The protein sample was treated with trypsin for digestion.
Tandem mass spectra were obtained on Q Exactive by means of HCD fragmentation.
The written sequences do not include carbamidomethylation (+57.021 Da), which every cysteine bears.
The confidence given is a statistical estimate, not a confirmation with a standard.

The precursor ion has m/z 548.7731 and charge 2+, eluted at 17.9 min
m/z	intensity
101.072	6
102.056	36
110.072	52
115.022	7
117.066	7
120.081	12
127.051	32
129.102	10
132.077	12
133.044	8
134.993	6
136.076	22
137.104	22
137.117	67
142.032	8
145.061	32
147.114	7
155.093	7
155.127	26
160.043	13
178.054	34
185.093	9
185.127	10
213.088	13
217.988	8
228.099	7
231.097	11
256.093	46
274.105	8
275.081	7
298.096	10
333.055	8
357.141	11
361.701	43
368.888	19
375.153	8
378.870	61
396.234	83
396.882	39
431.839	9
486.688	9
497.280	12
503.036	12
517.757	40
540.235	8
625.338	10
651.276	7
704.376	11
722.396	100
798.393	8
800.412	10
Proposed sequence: GSETPGATPGSK(+8.01)
ID confidence: confident, 99%
Theoretical neutral mass: 1095.5288 Da
Fragment annotation: imm(E) = 102.06, a2 = 117.07, b2-H2O = 127.05, y1-H2O = 137.12, b2 = 145.06, y1 = 155.13, internal ET-H2O = 213.09, internal ET = 231.10, b3-H2O = 256.09, b3 = 274.11, b4-H2O = 357.14, y8++ = 361.70, b4 = 375.15, y4 = 396.23, y5 = 497.28, y7 = 625.34, y8-H2O = 704.38, y8 = 722.40